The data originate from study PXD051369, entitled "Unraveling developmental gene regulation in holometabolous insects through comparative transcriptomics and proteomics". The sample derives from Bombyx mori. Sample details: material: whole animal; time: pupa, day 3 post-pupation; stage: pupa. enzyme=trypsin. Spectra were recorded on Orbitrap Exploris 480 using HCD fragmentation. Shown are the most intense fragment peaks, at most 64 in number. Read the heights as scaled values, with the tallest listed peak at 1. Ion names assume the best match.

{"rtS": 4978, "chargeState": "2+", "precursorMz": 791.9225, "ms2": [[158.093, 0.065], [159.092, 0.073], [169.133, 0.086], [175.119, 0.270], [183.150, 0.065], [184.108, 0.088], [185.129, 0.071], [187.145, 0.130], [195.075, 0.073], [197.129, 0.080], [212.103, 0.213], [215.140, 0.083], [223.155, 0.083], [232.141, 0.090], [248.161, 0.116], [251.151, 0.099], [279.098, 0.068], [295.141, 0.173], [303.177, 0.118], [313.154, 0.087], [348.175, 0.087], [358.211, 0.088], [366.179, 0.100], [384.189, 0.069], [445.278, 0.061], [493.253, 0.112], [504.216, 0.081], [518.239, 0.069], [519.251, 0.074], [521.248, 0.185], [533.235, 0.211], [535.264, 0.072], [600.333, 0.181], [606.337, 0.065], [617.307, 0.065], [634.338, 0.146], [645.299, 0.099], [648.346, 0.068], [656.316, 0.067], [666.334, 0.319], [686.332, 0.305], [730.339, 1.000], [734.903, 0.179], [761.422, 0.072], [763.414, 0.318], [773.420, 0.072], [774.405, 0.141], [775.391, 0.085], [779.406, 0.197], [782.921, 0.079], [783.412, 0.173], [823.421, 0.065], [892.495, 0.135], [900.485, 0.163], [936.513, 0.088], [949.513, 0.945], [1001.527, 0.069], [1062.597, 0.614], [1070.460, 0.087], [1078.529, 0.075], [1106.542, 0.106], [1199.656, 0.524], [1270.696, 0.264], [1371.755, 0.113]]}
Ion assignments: y1 +R (175.12), y2 +G (232.14), y3 +A (303.18), y5 +SE (519.25), y7 +IF (779.41), y8 +L (892.50), y9 +G (949.51), y10 +L (1062.60), y11 +H (1199.66), y11^2+ (600.33), y12 +A (1270.70), y13 +T (1371.76), y14^2+ +P (734.90), b2 +NP (212.10), b3 +T (313.15), b4 +A (384.19), b5 +H (521.25), b6 +L (634.34), y1-17 (158.09), b2-17 (195.08), b3-18 (295.14), b4-18 (366.18), b6-17 (617.31), a2 (184.11), a5 (493.25), a6 (606.34), precursor-18^2+ (782.92), precursor-17^2+ (783.41), int HL-28 (223.16), int HL (251.15)
Sequence: NPTAHLGLIFSEAGR
Match probability: 0.99
PTMs: none
Formula: C70H111N21O21
Calculated monoisotopic mass: 1581.8263 Da
Precursor error: +2.6 ppm
Explained intensity: 55%
Backbone bonds with an ion: 12 of 14
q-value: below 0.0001
Protein: Very long-chain specific acyl-CoA dehydrogenase, mitochondrial (A0A8R2LU12)
Location: 464-478
Organism: Bombyx mori